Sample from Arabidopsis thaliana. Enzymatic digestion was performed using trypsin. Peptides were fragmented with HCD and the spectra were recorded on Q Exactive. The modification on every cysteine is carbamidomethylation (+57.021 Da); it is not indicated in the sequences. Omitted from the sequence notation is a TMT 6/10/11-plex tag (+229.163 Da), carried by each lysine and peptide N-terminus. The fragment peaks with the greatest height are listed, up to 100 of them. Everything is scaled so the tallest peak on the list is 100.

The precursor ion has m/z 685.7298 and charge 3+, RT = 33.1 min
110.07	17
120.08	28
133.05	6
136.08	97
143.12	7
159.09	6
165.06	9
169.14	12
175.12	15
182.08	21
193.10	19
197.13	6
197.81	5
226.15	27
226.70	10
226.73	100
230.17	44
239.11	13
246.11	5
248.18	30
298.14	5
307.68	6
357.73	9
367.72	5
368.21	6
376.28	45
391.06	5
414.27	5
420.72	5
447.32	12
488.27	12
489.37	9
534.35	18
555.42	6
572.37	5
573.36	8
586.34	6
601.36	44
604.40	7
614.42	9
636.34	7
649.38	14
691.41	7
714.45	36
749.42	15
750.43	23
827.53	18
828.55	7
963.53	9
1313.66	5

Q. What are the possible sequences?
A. GSNIIILDSYTDSAK
Conf.: confident

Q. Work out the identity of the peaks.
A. Imm-Y = 136.08, whole tag = 230.17, y1 = 376.28, y2 = 447.32, b3 = 488.27, y3 = 534.35, a4 = 573.36, b4 = 601.36, y4 = 649.38, b5 = 714.45, y5 = 750.43, b6 = 827.53, b6 M+1 = 828.55

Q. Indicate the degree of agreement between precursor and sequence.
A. The deviation from the calculated m/z of 685.7173 is +18.2 ppm.